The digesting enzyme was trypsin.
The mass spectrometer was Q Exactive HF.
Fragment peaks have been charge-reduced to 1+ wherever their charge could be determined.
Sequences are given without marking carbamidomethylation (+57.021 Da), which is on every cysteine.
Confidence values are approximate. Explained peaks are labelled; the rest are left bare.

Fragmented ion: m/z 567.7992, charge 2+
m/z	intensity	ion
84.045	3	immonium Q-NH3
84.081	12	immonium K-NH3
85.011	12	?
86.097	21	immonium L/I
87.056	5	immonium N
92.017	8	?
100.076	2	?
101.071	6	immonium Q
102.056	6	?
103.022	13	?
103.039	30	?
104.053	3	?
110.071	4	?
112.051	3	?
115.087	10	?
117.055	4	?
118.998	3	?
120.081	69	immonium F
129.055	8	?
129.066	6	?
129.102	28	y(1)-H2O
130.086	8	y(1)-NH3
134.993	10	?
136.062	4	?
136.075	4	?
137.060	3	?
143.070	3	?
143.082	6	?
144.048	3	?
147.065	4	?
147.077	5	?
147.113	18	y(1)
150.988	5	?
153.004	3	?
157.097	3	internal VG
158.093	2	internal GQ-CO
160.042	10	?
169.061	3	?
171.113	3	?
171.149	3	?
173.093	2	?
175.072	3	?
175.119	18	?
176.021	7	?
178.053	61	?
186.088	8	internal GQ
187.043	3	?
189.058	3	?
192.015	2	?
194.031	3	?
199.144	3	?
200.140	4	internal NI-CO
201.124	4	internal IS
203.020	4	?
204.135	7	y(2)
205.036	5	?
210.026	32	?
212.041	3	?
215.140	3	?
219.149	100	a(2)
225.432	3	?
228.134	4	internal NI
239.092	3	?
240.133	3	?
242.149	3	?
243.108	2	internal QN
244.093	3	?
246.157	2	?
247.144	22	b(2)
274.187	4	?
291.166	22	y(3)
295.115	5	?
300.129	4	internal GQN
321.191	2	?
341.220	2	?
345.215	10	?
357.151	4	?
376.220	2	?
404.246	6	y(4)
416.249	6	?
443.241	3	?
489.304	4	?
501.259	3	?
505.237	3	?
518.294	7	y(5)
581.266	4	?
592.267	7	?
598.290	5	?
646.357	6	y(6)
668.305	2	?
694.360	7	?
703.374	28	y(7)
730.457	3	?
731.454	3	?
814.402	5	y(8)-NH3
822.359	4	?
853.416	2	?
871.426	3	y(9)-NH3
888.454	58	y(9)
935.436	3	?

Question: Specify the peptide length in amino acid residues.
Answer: 11 amino acid residues.

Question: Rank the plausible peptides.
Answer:
  FVGQGQNISGK (0.99)

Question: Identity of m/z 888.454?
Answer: The peak at m/z 888.454 belongs to y(9), i.e. the last 9 residues (GQGQNISGK), charge 1+.